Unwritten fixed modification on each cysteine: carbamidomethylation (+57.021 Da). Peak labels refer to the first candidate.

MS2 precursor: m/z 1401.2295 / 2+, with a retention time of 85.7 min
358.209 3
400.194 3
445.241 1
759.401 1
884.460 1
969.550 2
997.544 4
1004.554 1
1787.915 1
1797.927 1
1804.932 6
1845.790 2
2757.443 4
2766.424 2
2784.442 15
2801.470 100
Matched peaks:
2801.470 p
1804.932 y(15)
997.544 b(9)
400.194 b(3)
969.550 a(9)
1797.927 b(16)
1004.554 y(8)
884.460 b(8)
Rank 1: RQDTQGVVLPPQSEVYPQLYINTR - 0.60
Observed mass: 2800.444 Da

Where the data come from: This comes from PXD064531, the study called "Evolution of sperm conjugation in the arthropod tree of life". Conditions of this sample: organism: Cuerna striata; material: spermatostyles (pooled from several males); extract: SDS-PAGE gel slice, in-gel tryptic digest; fraction: gel slice 2. Protease: trypsin. Acquisition was done on Orbitrap Fusion Lumos.